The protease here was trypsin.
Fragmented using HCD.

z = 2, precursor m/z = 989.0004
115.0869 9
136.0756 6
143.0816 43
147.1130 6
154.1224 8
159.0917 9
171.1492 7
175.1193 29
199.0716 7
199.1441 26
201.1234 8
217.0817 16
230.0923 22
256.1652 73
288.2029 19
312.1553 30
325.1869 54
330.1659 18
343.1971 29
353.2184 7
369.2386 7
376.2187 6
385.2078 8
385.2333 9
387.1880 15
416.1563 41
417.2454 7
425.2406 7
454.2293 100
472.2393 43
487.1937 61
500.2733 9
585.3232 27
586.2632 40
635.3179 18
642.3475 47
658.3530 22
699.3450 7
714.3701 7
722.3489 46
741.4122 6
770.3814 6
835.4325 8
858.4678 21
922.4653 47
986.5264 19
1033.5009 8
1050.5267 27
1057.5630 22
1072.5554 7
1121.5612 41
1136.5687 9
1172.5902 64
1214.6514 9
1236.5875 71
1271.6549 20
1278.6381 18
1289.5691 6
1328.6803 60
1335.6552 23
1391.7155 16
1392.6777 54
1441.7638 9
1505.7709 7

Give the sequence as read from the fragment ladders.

For precursor m/z 989.0004 and charge 2+: neutral mass 1975.986 Da.

y fragments, read from the C-terminus, starting with one water and one proton (19.018):
y1 175.1193: +156.1015 = R
y2 288.2029: +113.0836 = L/I
y3 417.2454: +129.0425 = E
y5 635.3179: +218.0725 = a gap that may be A + M(+15.99), or M + S (this step gives no order)
y6 722.3489: +87.0310 = S
y7 835.4325: +113.0836 = L/I
y8 922.4653: +87.0328 = S
y9 1050.5267: +128.0614 = Q
y10 1121.5612: +71.0345 = A
y11 1236.5875: +115.0263 = D
y12 1335.6552: +99.0677 = V
y13 1392.6777: +57.0225 = G
y14 1505.7709: +113.0932 = L/I
Step from the final y ion to the whole peptide (MH+): 471.22 = an unassigned stretch

b series, reading in from the N-terminus, initial value a proton (1.007):
b 143.0816: +142.0743 = a gap consistent with A + A
b 256.1652: +113.0836 = L/I
b 343.1971: +87.0319 = S
b 472.2393: +129.0422 = E
b 585.3232: +113.0839 = L/I
b 642.3475: +57.0243 = G
b 741.4122: +99.0647 = V

Sequence with mass gaps: (142.0743 Da)LSELGVDAQSLS(218.0725 Da)ELR. Read L as L or I.

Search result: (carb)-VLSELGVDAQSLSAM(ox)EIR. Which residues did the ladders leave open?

Gap 142.0743 -> (carb)-V (142.074)
Gap 218.0725 -> AM(ox) (218.073)
Calculated mass 1975.988 Da; observed 1975.986 Da.

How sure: very likely
Assigned peaks:
mz,ion
454.2293,b4-18
256.1652,b2
1236.5875,y11
1172.5902,y11-64
1328.6803,y13-64
325.1869,b3-18
1392.6777,y13
922.4653,y8
642.3475,b6
722.3489,y6
472.2393,b4
143.0816,b1
1121.5612,y10
312.1553,LSE-18 internal
175.1193,y1
343.1971,b3
585.3232,b5
1050.5267,y9
1335.6552,y12
1057.5630,y10-64
658.3530,y6-64
858.4678,y8-64
1271.6549,y12-64
986.5264,y9-64
288.2029,y2
635.3179,y5
330.1659,LSE internal
217.0817,SE internal
387.1880,SELG internal
1441.7638,y14-64
115.0869,a1
385.2078,LGVD internal
201.1234,LS internal
1033.5009,y9-17
835.4325,y7
417.2454,y3
1505.7709,y14
199.0716,SE-18 internal
741.4122,b7